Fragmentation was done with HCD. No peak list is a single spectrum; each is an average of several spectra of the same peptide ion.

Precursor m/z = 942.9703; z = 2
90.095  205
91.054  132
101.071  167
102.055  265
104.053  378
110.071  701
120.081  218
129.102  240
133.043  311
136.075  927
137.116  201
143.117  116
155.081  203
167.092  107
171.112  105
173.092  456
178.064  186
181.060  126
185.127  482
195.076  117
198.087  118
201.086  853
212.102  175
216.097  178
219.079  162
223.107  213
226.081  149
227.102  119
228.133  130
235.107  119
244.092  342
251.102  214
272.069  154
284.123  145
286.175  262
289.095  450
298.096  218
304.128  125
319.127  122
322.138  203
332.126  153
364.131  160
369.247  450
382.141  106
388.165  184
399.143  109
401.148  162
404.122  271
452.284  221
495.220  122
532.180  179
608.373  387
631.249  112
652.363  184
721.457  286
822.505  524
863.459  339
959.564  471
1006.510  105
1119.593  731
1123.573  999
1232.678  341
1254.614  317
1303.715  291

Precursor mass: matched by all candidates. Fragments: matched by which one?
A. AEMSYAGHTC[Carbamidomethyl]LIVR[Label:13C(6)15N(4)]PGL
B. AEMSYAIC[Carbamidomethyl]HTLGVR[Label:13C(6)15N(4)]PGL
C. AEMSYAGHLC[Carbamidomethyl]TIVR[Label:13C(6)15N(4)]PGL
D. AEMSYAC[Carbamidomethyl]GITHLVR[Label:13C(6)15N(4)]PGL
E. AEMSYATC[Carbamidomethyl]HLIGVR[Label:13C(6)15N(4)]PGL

Answer: B
Looking at matched b and y ions, we get 7 for A, 12 for B, 7 for C, 7 for D and 9 for E.

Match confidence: high, 99%
Fragment assignments: 286.18 -> y3 +PGL; 452.28 -> y4 +R[Label:13C(6)15N(4)]; 608.37 -> y6 +GV; 721.46 -> y7 +L; 822.51 -> y8 +T; 959.56 -> y9 +H; 1119.59 -> y10 +C[Carbamidomethyl]; 1232.68 -> y11 +I; 1303.72 -> y12 +A; 652.36 -> y12++; 201.09 -> b2 +AE; 332.13 -> b3 +M; 171.11 -> y2-H2O; 401.15 -> b4-H2O; 173.09 -> a2; 304.13 -> a3; 155.08 -> int(PG); 185.13 -> int(AI); 219.08 -> int(MS); 223.11 -> int(SY-CO); 235.11 -> int(YA); 251.10 -> int(SY); 298.10 -> int(C[Carbamidomethyl]H); 322.14 -> int(SYA); 364.13 -> int(MSY-H2O); 382.14 -> int(MSY); 399.14 -> int(C[Carbamidomethyl]HT); 102.06 -> imm(E); 104.05 -> imm(M); 110.07 -> imm(H); 133.04 -> imm(C(cam)); 136.08 -> imm(Y)